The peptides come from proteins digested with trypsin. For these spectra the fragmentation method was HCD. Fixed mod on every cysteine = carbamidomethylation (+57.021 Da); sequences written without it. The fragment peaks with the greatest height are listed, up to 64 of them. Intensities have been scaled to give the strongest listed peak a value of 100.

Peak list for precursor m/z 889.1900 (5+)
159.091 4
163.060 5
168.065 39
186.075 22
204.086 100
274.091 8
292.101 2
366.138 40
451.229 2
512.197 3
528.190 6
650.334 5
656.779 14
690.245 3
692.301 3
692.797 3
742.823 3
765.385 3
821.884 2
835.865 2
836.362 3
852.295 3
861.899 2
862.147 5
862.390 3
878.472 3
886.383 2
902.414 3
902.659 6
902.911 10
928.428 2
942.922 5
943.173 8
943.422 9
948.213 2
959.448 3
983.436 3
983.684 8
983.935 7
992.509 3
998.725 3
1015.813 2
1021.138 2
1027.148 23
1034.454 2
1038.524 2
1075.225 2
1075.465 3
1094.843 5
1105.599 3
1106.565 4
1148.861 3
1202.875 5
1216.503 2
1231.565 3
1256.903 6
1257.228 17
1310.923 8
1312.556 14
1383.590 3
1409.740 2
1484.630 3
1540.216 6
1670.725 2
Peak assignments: 159.091 Imm-W, 168.065 ox HexNAc-2H2O, 186.075 ox HexNAc-H2O, 204.086 ox HexNAc, 366.138 ox HexHexNAc, 451.229 b4, 512.197 ox HexHexNAcFuc, 528.190 ox Hex2HexNAc, 650.334 y6, 656.779 y12++, 692.301 y13++, 692.797 y13++ isotope, 742.823 y14++, 765.385 b8, 835.865 y15++, 836.362 y15++ isotope, 861.899 Y3++++, 862.147 Y3++++ isotope, 878.472 b9, 886.383 y16++, 902.414 Y4++++, 902.659 Y4++++ isotope, 902.911 Y4++++ 2nd isotope, 928.428 y8, 942.922 y17++, 943.422 y17++ isotope, 959.448 Y0+++, 992.509 b10, 1027.148 Y1+++, 1094.843 Y2+++, 1105.599 b11, 1148.861 Y3+++, 1202.875 Y4+++, 1256.903 Y5+++, 1257.228 Y5+++ isotope, 1312.556 y12, 1383.590 y13, 1484.630 y14, 1540.216 Y1++, 1670.725 y15
Peptide call: AEIHGGSLINLTWTAPGDDYDHGTAHK plus an N-glycan near 1566 Da; its composition is open
Confidence: 0.90
Alternative assignments: none
Neutral mass: 4440.914 Da